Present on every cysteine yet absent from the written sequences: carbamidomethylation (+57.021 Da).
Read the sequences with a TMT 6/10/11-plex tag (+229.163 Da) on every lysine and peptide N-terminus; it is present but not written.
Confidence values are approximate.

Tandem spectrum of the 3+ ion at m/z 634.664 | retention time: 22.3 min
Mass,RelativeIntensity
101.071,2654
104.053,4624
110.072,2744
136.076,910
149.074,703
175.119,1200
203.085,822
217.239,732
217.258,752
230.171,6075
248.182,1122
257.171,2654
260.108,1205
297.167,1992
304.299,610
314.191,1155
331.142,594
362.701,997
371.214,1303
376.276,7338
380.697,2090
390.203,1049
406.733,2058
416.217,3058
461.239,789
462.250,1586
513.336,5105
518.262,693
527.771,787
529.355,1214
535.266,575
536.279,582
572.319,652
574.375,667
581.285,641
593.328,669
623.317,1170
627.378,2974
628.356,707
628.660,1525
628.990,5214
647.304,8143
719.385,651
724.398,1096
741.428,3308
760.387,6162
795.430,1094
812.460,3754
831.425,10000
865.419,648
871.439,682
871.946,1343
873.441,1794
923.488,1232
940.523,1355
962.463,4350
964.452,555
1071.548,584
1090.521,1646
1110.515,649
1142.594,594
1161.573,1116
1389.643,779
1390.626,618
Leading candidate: CAGEIAMQANNHK
Confidence: 0.99
Modifications: only the fixed ones; Calculated monoisotopic mass: 1900.9653 Da; Explained intensity: 78%; Cleavages seen: 12 of 12; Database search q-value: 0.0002; Protein: Neuroendocrine convertase 1 (Pcsk1, P28840); Location: 212-224
Annotation: [(101.071, "imm Q"), (104.053, "imm M"), (110.072, "imm H"), (203.085, "int. AM"), (230.171, "whole tag"), (257.171, "y2++"), (260.108, "int. MQ"), (314.191, "y3++"), (331.142, "int. AMQ"), (362.701, "y4-NH3++"), (371.214, "y4++"), (376.276, "y1"), (390.203, "b1"), (406.733, "y5++"), (461.239, "b2"), (462.250, "y6-NH3++"), (513.336, "y2"), (518.262, "b3"), (527.771, "y7-NH3++"), (536.279, "y7++"), (627.378, "y3"), (628.660, "parent-H2O+++"), (628.990, "parent-NH3+++"), (647.304, "b4"), (724.398, "y4-NH3"), (741.428, "y4"), (760.387, "b5"), (795.430, "y5-NH3"), (812.460, "y5"), (831.425, "b6"), (923.488, "y6-NH3"), (940.523, "y6"), (962.463, "b7"), (1071.548, "y7"), (1090.521, "b8"), (1142.594, "y8"), (1389.643, "b11")]

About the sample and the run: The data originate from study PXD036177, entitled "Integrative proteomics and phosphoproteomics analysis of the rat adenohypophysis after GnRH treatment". Taxon: Rattus norvegicus. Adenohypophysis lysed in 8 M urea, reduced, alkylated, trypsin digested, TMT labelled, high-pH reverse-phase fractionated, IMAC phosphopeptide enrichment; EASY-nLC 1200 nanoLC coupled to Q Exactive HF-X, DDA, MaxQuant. Peptides were produced with trypsin as the protease. The fragments were produced by HCD.